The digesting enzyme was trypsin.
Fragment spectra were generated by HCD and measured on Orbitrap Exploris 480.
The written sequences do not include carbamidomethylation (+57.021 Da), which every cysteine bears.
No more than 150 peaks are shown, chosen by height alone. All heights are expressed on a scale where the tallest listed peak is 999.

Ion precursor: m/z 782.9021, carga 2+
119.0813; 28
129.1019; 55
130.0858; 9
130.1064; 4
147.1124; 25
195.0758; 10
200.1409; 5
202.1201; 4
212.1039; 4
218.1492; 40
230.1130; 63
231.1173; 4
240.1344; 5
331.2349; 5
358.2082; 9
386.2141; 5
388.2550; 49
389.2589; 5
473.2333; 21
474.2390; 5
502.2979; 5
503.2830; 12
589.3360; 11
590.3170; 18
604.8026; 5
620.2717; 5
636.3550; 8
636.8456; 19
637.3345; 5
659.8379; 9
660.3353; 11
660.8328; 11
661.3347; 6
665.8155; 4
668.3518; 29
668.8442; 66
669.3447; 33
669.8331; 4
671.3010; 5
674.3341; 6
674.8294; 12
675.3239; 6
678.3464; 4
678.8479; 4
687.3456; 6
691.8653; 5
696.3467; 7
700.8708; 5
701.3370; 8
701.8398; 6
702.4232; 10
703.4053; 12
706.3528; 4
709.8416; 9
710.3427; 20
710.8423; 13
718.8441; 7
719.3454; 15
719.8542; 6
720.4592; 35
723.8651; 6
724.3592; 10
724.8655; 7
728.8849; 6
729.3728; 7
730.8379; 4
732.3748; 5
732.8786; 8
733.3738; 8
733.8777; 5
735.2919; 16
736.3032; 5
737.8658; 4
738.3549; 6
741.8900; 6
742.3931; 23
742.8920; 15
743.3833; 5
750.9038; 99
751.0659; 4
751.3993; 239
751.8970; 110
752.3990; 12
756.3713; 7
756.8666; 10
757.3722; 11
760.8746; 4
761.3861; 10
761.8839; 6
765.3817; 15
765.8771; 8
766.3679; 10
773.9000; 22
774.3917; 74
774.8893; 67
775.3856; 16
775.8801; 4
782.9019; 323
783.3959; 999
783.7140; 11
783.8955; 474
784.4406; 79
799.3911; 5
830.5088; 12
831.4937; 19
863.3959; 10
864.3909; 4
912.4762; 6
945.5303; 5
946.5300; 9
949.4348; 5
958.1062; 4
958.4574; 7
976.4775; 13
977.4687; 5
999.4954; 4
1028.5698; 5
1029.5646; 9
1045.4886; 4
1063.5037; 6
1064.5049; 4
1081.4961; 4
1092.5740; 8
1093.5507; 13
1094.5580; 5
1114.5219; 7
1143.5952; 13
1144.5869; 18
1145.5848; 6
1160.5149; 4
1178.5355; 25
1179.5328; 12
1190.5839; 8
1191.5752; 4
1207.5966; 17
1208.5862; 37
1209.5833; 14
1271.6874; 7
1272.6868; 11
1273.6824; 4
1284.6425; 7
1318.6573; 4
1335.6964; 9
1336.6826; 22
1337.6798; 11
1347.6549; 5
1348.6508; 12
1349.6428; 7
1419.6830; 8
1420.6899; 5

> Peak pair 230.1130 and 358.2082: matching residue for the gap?
They sit 128.0952 apart, and that matches lysine (K) (residue mass 128.0950).

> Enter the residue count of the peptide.
14 residues.

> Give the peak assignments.
y1-H2O	129.1019
y1-NH3	130.0858
y1-H2O iso1	130.1064
y1	147.1124
y2-H2O	200.1409
a2	202.1201
b2-H2O	212.1039
y2	218.1492
b2	230.1130
b2 iso1	231.1173
y3	331.2349
b3	358.2082
y4	388.2550
y4 iso1	389.2589
b4	473.2333
b4 iso1	474.2390
y5	502.2979
y6	589.3360
b5	620.2717
y12-CH4SO++	636.3550
y12-NH3++	659.8379
y12-NH3++ iso1	660.3353
y12-NH3++ iso2	660.8328
y12-NH3++ iso3	661.3347
b12-NH3++	665.8155
y12++	668.3518
b6-CH4SO	671.3010
b12++	674.3341
b13-NH3++	701.3370
b13-NH3++ iso1	701.8398
y7	702.4232
b13++	709.8416
y13-NH3++	723.8651
y13++	732.3748
b6	735.2919
parent-CH4SO++	750.9038
parent-H2O++	773.9000
parent-NH3++	774.3917
parent-NH3++ iso1	774.8893
parent-NH3++ iso2	775.3856
parent-NH3++ iso3	775.8801
parent++	782.9019
b7-CH4SO	799.3911
y8	830.5088
b7	863.3959
b8-CH4SO	912.4762
y9	945.5303
b8-H2O	958.4574
b8	976.4775
y10-CH4SO	1028.5698
b9-H2O	1045.4886
b9	1063.5037
b9 iso1	1064.5049
y10	1092.5740
y11-CH4SO	1143.5952
b10-NH3	1160.5149
y11-NH3	1190.5839
y11	1207.5966
y12-CH4SO	1271.6874
y12-NH3	1318.6573
y12	1335.6964
b12	1347.6549

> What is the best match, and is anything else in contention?
TQKDM[+15.9949]DKLSNGLAK - 0.99

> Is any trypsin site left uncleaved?
2 missed, following K3 and K7.

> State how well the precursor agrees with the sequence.
m/z calculated: 782.9036. Resulting error: -1.9 ppm.

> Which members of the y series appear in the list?
y1, y2, y3, y4, y5, y6, y7, y8, y9, y10, y11, y12 and y13.